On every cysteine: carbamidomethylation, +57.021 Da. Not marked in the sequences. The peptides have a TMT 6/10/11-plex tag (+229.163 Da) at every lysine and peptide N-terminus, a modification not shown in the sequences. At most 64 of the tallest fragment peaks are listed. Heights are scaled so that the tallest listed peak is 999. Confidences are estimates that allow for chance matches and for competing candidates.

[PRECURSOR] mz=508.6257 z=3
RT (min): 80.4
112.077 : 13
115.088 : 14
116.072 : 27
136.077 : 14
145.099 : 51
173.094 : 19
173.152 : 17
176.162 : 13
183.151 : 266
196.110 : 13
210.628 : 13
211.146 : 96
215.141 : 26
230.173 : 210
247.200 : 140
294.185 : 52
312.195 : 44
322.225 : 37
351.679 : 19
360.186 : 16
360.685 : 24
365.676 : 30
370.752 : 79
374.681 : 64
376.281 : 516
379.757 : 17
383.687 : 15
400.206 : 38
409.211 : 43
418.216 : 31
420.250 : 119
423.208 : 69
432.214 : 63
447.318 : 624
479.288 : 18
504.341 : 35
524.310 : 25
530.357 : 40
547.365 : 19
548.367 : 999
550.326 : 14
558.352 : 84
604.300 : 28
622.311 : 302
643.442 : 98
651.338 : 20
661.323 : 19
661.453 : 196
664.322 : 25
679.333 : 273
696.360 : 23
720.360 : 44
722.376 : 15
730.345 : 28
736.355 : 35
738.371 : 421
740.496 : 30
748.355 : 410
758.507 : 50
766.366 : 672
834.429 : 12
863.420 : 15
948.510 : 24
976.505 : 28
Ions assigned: y1 (376.281), y2 (447.318), y3 (548.367), y4 (661.453), y5 (758.507), y5^2 (379.757), b1 (420.250), b3 (622.311), b4 (679.333), b5 (766.366), b6 (863.420), b7 (976.505), y3-18 (530.357), y4-18 (643.442), y4-18^2 (322.225), y5-18 (740.496), y5-18^2 (370.752), b3-18 (604.300), b4-18 (661.323), b5-18 (748.355), a2 (479.288), a4 (651.338), a5 (738.371), a7 (948.510), internal TA-28 (145.099), internal TA (173.094), internal PL-28 (183.151), internal PL (211.146), internal LT (215.141), internal PLT-18 (294.185), internal PLT (312.195), cleaved tag (230.173)
Leading candidate: W[Trp->Kynurenin]SDGSPLTAK
Assignment confidence: high, 90%
Mods: oxidation to kynurenine on W1; Calculated monoisotopic mass: 1522.8397 Da; Matched intensity: 85%; Bonds covered: 8 of 9; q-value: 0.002; Protein: Extracellular solute-binding protein family 5 (Dhaf_3016, B8FZX8); Position in protein: 108-117; Organism: Desulfitobacterium hafniense

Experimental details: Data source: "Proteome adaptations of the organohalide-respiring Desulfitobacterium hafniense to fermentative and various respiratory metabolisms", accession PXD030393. The sample was taken from Desulfitobacterium hafniense DCB-2. Sample conditions: strain: DCB-2; material: cells; extract: OFF-Gel peptide fraction; fraction: 05. The peptides come from proteins digested with trypsin. MS instrument: Orbitrap Fusion Lumos | fragmentation: HCD.